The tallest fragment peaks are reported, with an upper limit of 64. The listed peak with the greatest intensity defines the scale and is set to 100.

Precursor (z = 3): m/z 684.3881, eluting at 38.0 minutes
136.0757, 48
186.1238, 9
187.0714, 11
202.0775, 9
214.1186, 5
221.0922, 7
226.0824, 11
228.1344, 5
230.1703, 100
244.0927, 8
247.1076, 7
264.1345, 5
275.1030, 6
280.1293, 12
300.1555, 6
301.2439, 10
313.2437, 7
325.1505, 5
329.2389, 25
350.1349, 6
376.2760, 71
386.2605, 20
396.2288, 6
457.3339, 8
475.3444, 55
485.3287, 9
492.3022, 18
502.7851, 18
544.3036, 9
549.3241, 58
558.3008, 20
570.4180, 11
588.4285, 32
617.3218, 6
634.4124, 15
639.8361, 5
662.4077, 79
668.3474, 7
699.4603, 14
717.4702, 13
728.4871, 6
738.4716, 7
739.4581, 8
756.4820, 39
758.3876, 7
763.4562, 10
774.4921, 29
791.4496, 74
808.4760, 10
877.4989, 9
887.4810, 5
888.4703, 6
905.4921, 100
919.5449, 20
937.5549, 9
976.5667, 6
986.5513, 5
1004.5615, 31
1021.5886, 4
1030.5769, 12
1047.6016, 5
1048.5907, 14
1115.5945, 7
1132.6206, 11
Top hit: none found
Neutral mass: 2050.142 Da

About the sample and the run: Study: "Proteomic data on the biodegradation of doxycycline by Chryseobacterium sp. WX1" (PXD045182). The analysed material came from Chryseobacterium sp. P567. Conditions of this sample: strain: WX1; material: cells; time: 24 h; medium: doxycycline degradation medium. For digestion, trypsin was used. How were the spectra acquired? On Orbitrap Exploris 480, using HCD.